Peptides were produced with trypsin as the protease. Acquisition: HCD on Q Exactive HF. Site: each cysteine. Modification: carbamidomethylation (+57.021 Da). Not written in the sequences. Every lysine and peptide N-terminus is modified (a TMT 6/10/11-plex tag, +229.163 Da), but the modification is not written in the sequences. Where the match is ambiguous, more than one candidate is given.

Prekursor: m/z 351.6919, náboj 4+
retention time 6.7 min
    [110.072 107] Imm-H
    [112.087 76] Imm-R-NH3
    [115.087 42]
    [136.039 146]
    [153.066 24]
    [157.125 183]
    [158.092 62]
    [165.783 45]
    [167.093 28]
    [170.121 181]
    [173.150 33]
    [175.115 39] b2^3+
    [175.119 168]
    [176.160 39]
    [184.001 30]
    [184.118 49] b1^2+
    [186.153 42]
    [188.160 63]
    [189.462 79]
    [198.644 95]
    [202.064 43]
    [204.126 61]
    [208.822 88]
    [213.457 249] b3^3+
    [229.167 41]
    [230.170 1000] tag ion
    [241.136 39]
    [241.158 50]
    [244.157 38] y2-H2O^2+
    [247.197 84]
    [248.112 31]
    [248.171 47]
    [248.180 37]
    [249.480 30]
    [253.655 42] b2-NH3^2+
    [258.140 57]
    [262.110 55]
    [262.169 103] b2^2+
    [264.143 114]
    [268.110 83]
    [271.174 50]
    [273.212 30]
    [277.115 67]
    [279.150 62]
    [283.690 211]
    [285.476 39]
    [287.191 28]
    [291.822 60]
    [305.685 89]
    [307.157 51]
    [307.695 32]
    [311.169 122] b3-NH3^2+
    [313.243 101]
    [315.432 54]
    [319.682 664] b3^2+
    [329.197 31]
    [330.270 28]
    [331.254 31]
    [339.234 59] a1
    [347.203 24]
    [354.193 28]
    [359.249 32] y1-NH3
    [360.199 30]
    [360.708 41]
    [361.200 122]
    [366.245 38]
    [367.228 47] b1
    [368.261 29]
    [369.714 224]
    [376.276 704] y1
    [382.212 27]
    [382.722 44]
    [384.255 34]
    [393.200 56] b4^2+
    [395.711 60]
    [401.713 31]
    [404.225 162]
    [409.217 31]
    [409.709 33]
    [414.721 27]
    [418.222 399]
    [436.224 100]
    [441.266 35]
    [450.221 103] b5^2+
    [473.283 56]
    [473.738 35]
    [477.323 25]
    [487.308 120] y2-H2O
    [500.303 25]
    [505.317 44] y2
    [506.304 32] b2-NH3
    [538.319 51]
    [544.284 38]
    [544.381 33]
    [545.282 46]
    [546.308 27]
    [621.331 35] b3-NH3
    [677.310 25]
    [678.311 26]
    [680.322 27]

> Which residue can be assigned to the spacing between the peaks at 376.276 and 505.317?
The difference is 129.041, which corresponds to glutamate (E), residue mass 129.043.

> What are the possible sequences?
HRDM(+15.99)NEK [98%]

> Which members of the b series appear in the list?
b1, b2, b3, b4 and b5.

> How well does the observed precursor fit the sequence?
Theoretical m/z = 351.6921, thus error = -0.6 ppm.

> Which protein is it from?
RNA polymerase II-associated factor 1 homolog (PAF1, Q8N7H5), residues 353 to 359.